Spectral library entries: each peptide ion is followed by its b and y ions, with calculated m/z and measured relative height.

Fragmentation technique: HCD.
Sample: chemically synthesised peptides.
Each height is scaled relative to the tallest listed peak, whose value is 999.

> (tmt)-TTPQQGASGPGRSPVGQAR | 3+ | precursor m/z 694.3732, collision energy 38
- 175.119 <390> = y1
- 246.156 <60> = y2
- 331.218 <340> = b1
- 431.236 <130> = y4
- 432.266 <539> = b2
- 512.786 <70> = y10²⁺
- 541.297 <70> = y11²⁺
- 584.813 <50> = y12²⁺
- 627.357 <280> = y6
- 648.842 <140> = y14²⁺
- 657.377 <340> = b4
- 684.365 <400> = b12²⁺
- 712.871 <100> = y15²⁺
- 714.389 <430> = y7
- 727.881 <90> = b13²⁺
- 785.435 <110> = b5
- 825.427 <999> = y17²⁺
- 825.942 <669> = b15²⁺
- 842.457 <130> = b6
- 854.452 <210> = b16²⁺
- 875.951 <360> = y18²⁺
- 913.494 <100> = b7
- 918.482 <280> = b17²⁺
- 954.000 <240> = b18²⁺
- 1000.526 <120> = b8
- 1057.548 <90> = b9

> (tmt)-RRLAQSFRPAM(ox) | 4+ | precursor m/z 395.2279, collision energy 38
- 166.053 <400> = y1
- 181.462 <200> = b2³⁺
- 237.090 <164> = y2
- 242.836 <109> = b4³⁺
- 271.690 <200> = b2²⁺
- 285.522 <200> = b5³⁺
- 314.533 <436> = b6³⁺
- 363.556 <182> = b7³⁺
- 363.750 <763> = b4²⁺
- 386.271 <145> = b1
- 415.589 <618> = b8³⁺
- 427.780 <418> = b5²⁺
- 447.940 <272> = b9³⁺
- 471.296 <563> = b6²⁺
- 471.619 <254> = b10³⁺
- 544.830 <999> = b7²⁺
- 671.407 <218> = b9²⁺

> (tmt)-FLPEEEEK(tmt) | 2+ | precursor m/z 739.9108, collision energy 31
- 376.276 <130> = y1
- 377.239 <509> = b1
- 490.323 <829> = b2
- 495.253 <50> = y6²⁺
- 505.318 <90> = y2
- 551.795 <40> = y7²⁺
- 634.361 <100> = y3
- 716.418 <70> = b4
- 763.404 <110> = y4
- 845.461 <60> = b5
- 892.446 <50> = y5
- 974.503 <60> = b6
- 989.499 <999> = y6
- 1102.583 <240> = y7
- 1103.546 <110> = b7

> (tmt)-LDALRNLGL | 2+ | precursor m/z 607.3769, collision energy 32
- 132.102 <60> = y1
- 189.123 <180> = y2
- 302.207 <60> = y3
- 343.254 <340> = b1
- 378.740 <20> = y7²⁺
- 399.755 <500> = b5²⁺
- 416.250 <30> = y4
- 456.777 <360> = b6²⁺
- 458.281 <999> = b2
- 513.319 <310> = b7²⁺
- 529.318 <210> = b3
- 541.830 <360> = b8²⁺
- 572.352 <60> = y5
- 642.402 <200> = b4
- 685.436 <50> = y6
- 756.473 <539> = y7
- 798.503 <20> = b5
- 871.500 <200> = y8

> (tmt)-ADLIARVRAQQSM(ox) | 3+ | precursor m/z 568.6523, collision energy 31
- 166.053 <599> = y1
- 253.085 <200> = y2
- 416.234 <999> = b2
- 529.318 <200> = b3
- 642.402 <200> = b4
- 644.861 <799> = y11²⁺

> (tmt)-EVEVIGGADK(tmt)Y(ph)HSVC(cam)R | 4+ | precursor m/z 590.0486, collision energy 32
- 175.119 <30> = y1
- 329.658 <20> = y5²⁺
- 335.150 <20> = y2
- 359.213 <20> = b1
- 420.204 <30> = y7³⁺
- 434.218 <10> = y3
- 458.281 <100> = b2
- 458.546 <20> = y8³⁺
- 482.225 <20> = y9³⁺
- 501.232 <60> = y10³⁺
- 520.239 <250> = y11³⁺
- 521.250 <100> = y4
- 557.934 <230> = y12³⁺
- 587.324 <599> = b3
- 612.981 <20> = b12³⁺
- 629.802 <100> = y7²⁺
- 658.309 <20> = y5
- 686.392 <709> = b4
- 722.834 <40> = y9²⁺
- 751.345 <160> = y10²⁺
- 779.855 <999> = y11²⁺
- 799.476 <60> = b5
- 836.397 <210> = y12²⁺
- 850.439 <10> = b11²⁺
- 856.498 <20> = b6
- 885.932 <20> = y13²⁺
- 901.339 <20> = y6
- 913.519 <10> = b7

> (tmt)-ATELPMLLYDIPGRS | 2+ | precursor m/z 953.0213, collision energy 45
- 262.151 <40> = y2
- 301.207 <440> = b1
- 319.172 <40> = y3
- 402.255 <420> = b2
- 416.225 <440> = y4
- 529.309 <749> = y5
- 531.298 <999> = b3
- 644.382 <470> = b4
- 741.434 <70> = b5
- 807.400 <10> = y7
- 872.475 <200> = b6
- 920.484 <20> = y8
- 985.559 <60> = b7
- 1033.568 <10> = y9
- 1261.661 <40> = y11

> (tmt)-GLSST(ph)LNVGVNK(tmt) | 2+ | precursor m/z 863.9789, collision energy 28
- 287.192 <180> = b1
- 376.276 <859> = y1
- 400.276 <300> = b2
- 487.308 <370> = b3
- 490.319 <529> = y2
- 574.340 <190> = b4
- 646.409 <729> = y4
- 745.477 <410> = y5
- 859.520 <579> = y6
- 972.604 <999> = y7
- 982.481 <220> = b7
- 1081.549 <190> = b8
- 1237.639 <160> = b10

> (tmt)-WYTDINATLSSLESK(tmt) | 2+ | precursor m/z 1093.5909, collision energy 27
- 376.276 <250> = y1
- 416.250 <599> = b1
- 463.308 <599> = y2
- 579.313 <360> = b2
- 592.350 <240> = y3
- 680.361 <170> = b3
- 705.434 <110> = y4
- 792.466 <230> = y5
- 795.387 <999> = b4
- 879.498 <320> = y6
- 908.472 <360> = b5
- 992.583 <210> = y7
- 1022.514 <210> = b6
- 1164.667 <150> = y9
- 1194.599 <150> = b8
- 1278.710 <290> = y10
- 1307.683 <110> = b9
- 1391.794 <310> = y11
- 1394.715 <60> = b10
- 1506.821 <60> = y12
- 1607.869 <80> = y13
- 1723.874 <60> = b13
- 1770.932 <70> = y14

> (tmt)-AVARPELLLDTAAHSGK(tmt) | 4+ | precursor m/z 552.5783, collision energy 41
- 301.207 <110> = b1
- 314.211 <50> = b4²⁺
- 329.198 <80> = y4²⁺
- 362.737 <20> = b5²⁺
- 364.716 <10> = y5²⁺
- 376.276 <230> = y1
- 400.276 <110> = b2
- 427.258 <190> = b6²⁺
- 433.297 <430> = y2
- 471.313 <70> = b3
- 483.800 <140> = b7²⁺
- 520.329 <879> = y3
- 540.342 <270> = b8²⁺
- 579.667 <50> = y14³⁺
- 596.884 <130> = b9²⁺
- 627.414 <30> = b4
- 654.398 <999> = b10²⁺
- 657.388 <130> = y4
- 704.922 <210> = b11²⁺
- 728.425 <40> = y5
- 740.440 <120> = b12²⁺
- 775.959 <30> = b13²⁺
- 853.509 <30> = b6
- 966.593 <20> = b7
- 1079.677 <60> = b8
- 1307.788 <60> = b10

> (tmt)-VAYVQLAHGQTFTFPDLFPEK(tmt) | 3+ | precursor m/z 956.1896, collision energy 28
- 329.239 <60> = b1
- 375.223 <10> = y4²⁺
- 376.276 <140> = y1
- 400.276 <40> = b2
- 537.805 <60> = y7²⁺
- 556.327 <180> = b8²⁺
- 563.339 <50> = b3
- 584.837 <160> = b9²⁺
- 602.371 <809> = y3
- 611.339 <40> = y8²⁺
- 648.867 <380> = b10²⁺
- 662.407 <70> = b4
- 699.391 <280> = b11²⁺
- 749.440 <270> = y4
- 772.925 <240> = b12²⁺
- 790.466 <110> = b5
- 823.449 <340> = b13²⁺
- 862.524 <210> = y5
- 896.983 <430> = b14²⁺
- 903.550 <110> = b6
- 945.509 <20> = b15²⁺
- 946.991 <150> = y14²⁺
- 974.587 <270> = b7
- 977.551 <40> = y6
- 982.509 <40> = y15²⁺
- 1003.023 <200> = b16²⁺
- 1059.565 <170> = b17²⁺
- 1074.603 <999> = y7
- 1111.646 <70> = b8
- 1133.099 <140> = b18²⁺
- 1221.672 <220> = y8
- 1322.719 <160> = y9
- 1469.788 <80> = y10
- 1570.835 <60> = y11
- 1755.916 <30> = y13

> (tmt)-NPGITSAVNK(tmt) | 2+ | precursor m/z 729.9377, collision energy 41
- 344.213 <999> = b1
- 376.276 <430> = y1
- 441.266 <100> = b2
- 490.319 <410> = y2
- 498.287 <350> = b3
- 589.387 <220> = y3
- 611.371 <190> = b4
- 660.424 <130> = y4
- 712.419 <110> = b5
- 747.456 <240> = y5
- 799.451 <100> = b6
- 848.504 <230> = y6
- 870.488 <130> = b7
- 969.557 <70> = b8
- 1018.609 <60> = y8
- 1115.662 <280> = y9